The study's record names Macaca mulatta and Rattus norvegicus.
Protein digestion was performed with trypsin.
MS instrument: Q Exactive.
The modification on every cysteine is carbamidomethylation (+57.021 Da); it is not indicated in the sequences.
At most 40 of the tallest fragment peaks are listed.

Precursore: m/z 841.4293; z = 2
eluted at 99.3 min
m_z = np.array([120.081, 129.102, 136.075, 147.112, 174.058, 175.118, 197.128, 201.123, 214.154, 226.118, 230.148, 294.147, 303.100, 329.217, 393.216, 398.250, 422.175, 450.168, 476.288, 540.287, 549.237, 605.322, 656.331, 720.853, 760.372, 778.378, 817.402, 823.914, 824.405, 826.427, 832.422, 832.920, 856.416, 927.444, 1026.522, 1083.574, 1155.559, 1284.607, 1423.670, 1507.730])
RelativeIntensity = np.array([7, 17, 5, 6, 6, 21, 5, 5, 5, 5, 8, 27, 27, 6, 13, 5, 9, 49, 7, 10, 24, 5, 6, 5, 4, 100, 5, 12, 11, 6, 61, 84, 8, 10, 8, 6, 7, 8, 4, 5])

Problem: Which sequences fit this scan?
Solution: QIREEVASAVSSSYR, 0.99

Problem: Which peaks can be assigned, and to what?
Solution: immonium Y at 136.075, y(1) at 175.118, a(2) at 214.154, b(3) at 398.250, b(5) at 656.331, y(13)(2+) at 720.853, b(7) at 826.427, prec-H2O(2+) at 832.422, prec-NH3(2+) at 832.920, y(8) at 856.416, y(9) at 927.444, y(10) at 1026.522, b(10) at 1083.574, y(11) at 1155.559, y(12) at 1284.607, y(13)-NH3 at 1423.670, b(14) at 1507.730